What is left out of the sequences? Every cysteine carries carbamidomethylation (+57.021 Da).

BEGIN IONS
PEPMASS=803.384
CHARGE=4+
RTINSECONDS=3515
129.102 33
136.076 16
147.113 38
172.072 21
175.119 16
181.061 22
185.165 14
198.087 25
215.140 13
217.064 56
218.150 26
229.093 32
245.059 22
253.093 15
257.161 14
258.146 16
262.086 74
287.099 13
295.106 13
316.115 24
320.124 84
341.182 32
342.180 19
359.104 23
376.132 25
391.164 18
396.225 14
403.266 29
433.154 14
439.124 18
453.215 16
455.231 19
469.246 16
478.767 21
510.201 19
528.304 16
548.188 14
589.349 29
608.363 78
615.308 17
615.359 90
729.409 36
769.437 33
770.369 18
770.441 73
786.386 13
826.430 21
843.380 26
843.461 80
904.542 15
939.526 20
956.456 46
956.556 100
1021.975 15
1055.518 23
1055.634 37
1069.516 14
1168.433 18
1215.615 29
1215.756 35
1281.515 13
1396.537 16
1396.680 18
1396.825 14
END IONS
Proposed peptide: M[Oxidation]NNGDVDLTSDRYSMVGGNLVINNPDKQK - 90%
PTMs: oxidation on M1 | Formula: C132H216N40O49S2 | Intensity explained: 28% | From protein: Contactin-1 (CNTN1, Q12860) | Protein's organism: Homo sapiens
Assignments: 147.113 [y1] | 403.266 [y3] | 615.359 [y5] | 729.409 [y6] | 478.767 [y8(2+)] | 528.304 [y9(2+)] | 262.086 [b2] | 376.132 [b3] | 433.154 [b4] | 548.188 [b5] | 129.102 [y1-H2O] | 257.161 [y2-H2O] | 258.146 [y2-NH3] | 198.087 [b2-CH4SO] | 245.059 [b2-NH3] | 359.104 [b3-NH3] | 136.076 [immonium Y]

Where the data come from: Sample species: Homo sapiens. Experimental condition: clinical group: histologically normal; time: adult; material: frontal cortex; extract: basic reversed-phase peptide fractionation; method: basic reversed-phase fractionation, LTQ Orbitrap Elite; fraction: 16. The proteins had been digested by trypsin. Which fragmentation method? HCD.